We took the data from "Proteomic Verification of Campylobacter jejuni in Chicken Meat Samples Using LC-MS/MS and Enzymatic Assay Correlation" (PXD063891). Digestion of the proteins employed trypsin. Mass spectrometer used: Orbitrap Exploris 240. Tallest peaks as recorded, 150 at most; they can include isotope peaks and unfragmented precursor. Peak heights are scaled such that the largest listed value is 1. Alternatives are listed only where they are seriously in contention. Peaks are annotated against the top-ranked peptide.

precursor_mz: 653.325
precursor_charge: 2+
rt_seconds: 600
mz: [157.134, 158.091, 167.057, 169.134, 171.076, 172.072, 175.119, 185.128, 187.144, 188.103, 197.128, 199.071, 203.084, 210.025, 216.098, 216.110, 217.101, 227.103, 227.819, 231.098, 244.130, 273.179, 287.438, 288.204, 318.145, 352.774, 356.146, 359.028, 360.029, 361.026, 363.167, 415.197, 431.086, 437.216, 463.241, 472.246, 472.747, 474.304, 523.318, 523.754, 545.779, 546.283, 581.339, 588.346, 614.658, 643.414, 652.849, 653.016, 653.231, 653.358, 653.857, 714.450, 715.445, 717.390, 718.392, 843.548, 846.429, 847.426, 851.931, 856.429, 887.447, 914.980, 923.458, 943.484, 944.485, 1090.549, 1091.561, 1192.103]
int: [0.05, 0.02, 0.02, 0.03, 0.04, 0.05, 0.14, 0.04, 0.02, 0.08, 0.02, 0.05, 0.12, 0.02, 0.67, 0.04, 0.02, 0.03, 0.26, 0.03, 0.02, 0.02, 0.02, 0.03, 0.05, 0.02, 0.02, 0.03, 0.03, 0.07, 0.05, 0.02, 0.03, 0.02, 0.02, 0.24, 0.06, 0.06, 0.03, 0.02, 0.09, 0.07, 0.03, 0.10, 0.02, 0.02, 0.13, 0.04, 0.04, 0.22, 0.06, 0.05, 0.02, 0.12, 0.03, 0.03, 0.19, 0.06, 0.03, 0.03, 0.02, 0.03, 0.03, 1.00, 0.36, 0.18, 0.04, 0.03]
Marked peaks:
- y1, 175.119
- y2, 288.204
- y4, 474.304
- y5, 588.346
- y6, 717.390
- y7, 846.429
- y8, 943.484
- y8++, 472.246
- y9, 1090.549
- y9++, 545.779
- b2, 216.098
- b3, 363.167
- y1-NH3, 158.091
- y8-H2O++, 463.241
- b2-NH3, 199.071
- a2, 188.103
- int(PE), 227.103
- int(PEE), 356.146
- b2 13C, 217.101
- y8++ 13C, 472.747
- y9++ 13C, 546.283
- y6 13C, 718.392
- y7 13C, 847.426
- y8 13C, 944.485
- y9 13C, 1091.561
Peptide call: TNFPEENSVLR - very high, 99%
Modifications: none; Formula: C56H88N16O20; Matched intensity: 66%; Backbone bonds with an ion: 8 of 10; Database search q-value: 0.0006; Order not fixed by the main ion series: T1-N2, S8-V9